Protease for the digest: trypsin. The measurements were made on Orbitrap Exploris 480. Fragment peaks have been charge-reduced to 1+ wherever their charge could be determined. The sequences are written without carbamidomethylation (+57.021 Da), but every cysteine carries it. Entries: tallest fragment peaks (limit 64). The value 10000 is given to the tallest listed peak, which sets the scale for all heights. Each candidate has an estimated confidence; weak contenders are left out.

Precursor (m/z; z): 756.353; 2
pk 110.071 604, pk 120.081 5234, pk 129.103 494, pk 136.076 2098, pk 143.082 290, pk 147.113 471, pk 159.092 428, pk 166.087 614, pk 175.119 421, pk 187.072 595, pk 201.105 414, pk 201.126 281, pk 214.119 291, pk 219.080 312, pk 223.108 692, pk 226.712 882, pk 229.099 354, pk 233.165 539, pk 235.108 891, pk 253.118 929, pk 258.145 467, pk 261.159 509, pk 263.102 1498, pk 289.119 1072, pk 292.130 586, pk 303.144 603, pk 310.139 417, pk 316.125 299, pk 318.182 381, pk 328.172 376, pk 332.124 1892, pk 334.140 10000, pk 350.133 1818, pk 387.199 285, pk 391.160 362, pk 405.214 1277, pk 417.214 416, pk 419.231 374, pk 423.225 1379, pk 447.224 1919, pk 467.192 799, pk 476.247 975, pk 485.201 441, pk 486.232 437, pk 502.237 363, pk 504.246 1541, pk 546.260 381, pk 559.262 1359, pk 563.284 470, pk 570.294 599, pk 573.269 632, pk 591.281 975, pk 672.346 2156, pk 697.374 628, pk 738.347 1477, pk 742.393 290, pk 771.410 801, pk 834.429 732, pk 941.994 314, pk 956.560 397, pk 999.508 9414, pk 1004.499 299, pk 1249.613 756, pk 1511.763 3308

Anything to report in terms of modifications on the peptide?
No modifications to list.

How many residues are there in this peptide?
It contains 13 residues.

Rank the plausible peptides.
FDSYPMVLGAQHF
Confidence: 0.99
Runners-up: none

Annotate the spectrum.
110.071 is H immonium; 120.081 is F immonium; 136.076 is Y immonium; 166.087 is y(1); 201.105 is internal-PM-CO; 229.099 is internal-PM; 235.108 is a(2); 263.102 is b(2); 303.144 is y(2); 332.124 is b(3)-H2O; 350.133 is b(3); 502.237 is y(4); 559.262 is y(5); 573.269 is y(10)-NH3++; 672.346 is y(6); 771.410 is y(7); 999.508 is y(9); 1249.613 is y(11)

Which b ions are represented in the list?
b2 and b3.

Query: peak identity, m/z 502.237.
It is y(4) at m/z 502.237: the last 4 residues (AQHF), charge 1+.